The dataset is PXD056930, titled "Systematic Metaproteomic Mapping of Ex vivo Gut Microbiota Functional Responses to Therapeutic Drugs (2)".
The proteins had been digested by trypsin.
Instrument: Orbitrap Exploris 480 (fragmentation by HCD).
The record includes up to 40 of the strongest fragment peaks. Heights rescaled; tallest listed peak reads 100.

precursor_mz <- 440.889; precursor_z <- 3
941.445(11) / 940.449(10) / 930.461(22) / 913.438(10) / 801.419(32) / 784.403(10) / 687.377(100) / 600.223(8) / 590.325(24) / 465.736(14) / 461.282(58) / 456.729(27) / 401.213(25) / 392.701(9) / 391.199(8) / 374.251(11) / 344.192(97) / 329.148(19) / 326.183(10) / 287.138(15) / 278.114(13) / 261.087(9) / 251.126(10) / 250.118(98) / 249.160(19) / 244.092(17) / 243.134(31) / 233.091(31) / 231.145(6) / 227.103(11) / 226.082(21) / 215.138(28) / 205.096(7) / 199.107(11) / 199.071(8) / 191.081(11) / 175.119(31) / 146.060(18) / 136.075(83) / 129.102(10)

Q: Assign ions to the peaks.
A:
- y1, 175.119
- y3, 374.251
- y4, 461.282
- y4^2+, 231.145
- y5, 590.325
- y6, 687.377
- y6^2+, 344.192
- y7, 801.419
- y7^2+, 401.213
- y8, 930.461
- y8^2+, 465.736
- b2, 278.114
- b3, 391.199
- y7-NH3, 784.403
- y7-NH3^2+, 392.701
- y8-NH3, 913.438
- y8-H2O^2+, 456.729
- b2-NH3, 261.087
- a2, 250.118
- internal PE-CO, 199.107
- internal IE-CO, 215.138
- internal EN-H2O, 226.082
- internal PE, 227.103
- internal IE, 243.134
- internal EN, 244.092
- imm. Y, 136.075

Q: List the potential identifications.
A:
1. NYIENPESAKR: 0.99

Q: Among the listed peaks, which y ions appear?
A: y1, y3, y4, y5, y6, y7 and y8.

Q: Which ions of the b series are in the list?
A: b2 and b3.